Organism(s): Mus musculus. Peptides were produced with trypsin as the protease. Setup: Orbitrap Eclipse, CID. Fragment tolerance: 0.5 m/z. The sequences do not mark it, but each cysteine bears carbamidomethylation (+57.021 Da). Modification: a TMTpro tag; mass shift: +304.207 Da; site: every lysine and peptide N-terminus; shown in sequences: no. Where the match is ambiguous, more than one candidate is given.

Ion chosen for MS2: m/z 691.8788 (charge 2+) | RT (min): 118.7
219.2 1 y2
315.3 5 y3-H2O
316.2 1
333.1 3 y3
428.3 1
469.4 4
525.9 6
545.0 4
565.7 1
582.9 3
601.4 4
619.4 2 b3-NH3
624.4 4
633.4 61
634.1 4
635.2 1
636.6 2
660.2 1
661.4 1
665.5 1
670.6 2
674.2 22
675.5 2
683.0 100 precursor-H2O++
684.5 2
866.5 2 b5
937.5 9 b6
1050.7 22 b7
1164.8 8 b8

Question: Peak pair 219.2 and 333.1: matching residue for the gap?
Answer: The residue mass of asparagine (N) is 114.0, which matches the gap of 113.9.

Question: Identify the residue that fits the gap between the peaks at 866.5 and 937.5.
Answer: Between the peaks lies a gap of 71.0, matching alanine (A), for which the residue mass is 71.0.

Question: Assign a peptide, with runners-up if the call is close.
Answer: FLADDALNTV, probability 99%

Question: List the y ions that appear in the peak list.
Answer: y2 and y3.